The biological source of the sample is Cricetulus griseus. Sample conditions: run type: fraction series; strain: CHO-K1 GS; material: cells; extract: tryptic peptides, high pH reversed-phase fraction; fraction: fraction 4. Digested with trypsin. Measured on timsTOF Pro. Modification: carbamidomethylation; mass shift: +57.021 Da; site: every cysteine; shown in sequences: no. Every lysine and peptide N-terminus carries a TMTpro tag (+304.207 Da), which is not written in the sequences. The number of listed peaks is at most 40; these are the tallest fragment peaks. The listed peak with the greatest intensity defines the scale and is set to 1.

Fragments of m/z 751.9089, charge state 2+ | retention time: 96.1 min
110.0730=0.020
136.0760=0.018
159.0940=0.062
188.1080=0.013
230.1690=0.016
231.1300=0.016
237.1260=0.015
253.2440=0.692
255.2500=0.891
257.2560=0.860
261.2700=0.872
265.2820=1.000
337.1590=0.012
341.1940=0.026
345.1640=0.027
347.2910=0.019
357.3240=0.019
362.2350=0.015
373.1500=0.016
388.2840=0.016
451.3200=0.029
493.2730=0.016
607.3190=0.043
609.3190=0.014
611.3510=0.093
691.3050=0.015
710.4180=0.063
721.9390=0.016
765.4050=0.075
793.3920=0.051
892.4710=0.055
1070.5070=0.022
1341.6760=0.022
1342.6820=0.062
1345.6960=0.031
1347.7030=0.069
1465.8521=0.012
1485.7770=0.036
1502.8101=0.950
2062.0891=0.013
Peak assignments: 159.09 -> imm(W); 362.24 -> b1; 451.32 -> y1; 493.27 -> b2; 607.32 -> b3; 611.35 -> y2; 710.42 -> y3; 765.41 -> a4; 793.39 -> b4; 892.47 -> b5; 1502.81 -> prec
Peptide call: GMNWVCK
Conf.: 80%